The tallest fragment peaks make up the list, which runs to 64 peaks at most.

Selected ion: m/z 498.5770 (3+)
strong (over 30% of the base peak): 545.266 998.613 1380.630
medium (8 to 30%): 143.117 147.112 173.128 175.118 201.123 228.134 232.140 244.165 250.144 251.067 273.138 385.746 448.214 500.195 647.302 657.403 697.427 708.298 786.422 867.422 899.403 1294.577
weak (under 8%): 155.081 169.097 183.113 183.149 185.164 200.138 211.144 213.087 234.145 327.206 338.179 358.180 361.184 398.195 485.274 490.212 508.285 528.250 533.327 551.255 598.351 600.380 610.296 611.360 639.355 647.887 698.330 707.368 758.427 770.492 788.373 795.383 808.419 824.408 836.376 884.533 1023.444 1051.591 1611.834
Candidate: LSNRPAFM(diox)PSEGR - good
Formula: C62H100N20O21S; Monoisotopic mass: 1492.7093 Da; Error: -0.1 ppm; Backbone bonds with an ion: 9 of 12; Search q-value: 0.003; Protein match: Alpha-actinin-1 (ACTN1, P12814); Protein positions: 347-359; Organism: Homo sapiens; Observed mass: 1492.709 Da
Marked peaks:
int PA 169.097
a2 173.128
y1 175.118
b2-H2O 183.113
b2 201.123
y2 232.140
y5²⁺ 273.138
int SNR 358.180
y3 361.184
y4 448.214
y5 545.266
a6 611.360
b6 639.355
y11²⁺ 647.302
y6 708.298
a7 758.427
b7 786.422
y12 1380.630

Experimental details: Species: Homo sapiens. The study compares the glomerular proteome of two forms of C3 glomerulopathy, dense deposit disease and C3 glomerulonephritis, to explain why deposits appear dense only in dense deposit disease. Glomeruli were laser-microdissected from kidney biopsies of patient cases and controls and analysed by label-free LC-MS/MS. Proteolysis was carried out with trypsin.